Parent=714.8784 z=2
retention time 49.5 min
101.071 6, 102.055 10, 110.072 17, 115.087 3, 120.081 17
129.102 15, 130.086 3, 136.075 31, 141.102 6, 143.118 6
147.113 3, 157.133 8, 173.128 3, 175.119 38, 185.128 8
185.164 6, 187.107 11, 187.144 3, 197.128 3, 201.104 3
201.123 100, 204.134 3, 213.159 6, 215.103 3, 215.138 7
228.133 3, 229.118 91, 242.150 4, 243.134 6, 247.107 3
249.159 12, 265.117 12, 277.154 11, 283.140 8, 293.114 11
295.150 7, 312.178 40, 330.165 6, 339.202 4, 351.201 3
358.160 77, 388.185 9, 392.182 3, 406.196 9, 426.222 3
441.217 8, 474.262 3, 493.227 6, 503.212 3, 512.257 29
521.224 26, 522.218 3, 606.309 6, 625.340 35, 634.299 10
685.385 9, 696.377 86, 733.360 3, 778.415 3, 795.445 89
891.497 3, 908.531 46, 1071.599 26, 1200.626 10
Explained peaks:
175.119 y1 +R
312.178 y2 +H
441.217 y3 +E
512.257 y4 +A
625.340 y5 +L
696.377 y6 +A
795.445 y7 +V
908.531 y8 +L
1071.599 y9 +Y
1200.626 y10 +E
229.118 b2 +DL
358.160 b3 +E
521.224 b4 +Y
295.150 y2-NH3
778.415 y7-NH3
891.497 y8-NH3
503.212 b4-H2O
201.123 a2
330.165 a3
493.227 a4
157.133 AL-CO internal
185.128 AL internal
185.164 LV-CO internal
213.159 LV internal
215.138 LE-CO internal
243.134 LE internal
249.159 YL-CO internal
265.117 EY-CO internal
277.154 YL internal
293.114 EY internal
388.185 LEY-H2O internal
406.196 LEY internal
102.055 imm E
110.072 imm H
136.075 imm Y
Best candidate: DLEYLVALAEHR - 99%
Mods: none
Molecular formula: C64H101N17O20
Precursor error: +1.0 ppm
Share of listed intensity explained: 86%
Bonds covered: 10 of 11
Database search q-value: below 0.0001
Precursor neutral mass: 1427.742 Da
Residues the ladder does not order: D1-L2

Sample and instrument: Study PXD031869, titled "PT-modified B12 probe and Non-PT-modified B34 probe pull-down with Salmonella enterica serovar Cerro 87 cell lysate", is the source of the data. Derived from Salmonella enterica subsp. enterica serovar Cerro. Conditions of this sample: strain: Cerro 87; material: cell lysate pull-down; medium: LB; treatment: PT-modified DNA probe B12 pull-down. Proteins were cut into peptides with trypsin. The instrument in this experiment was Q Exactive.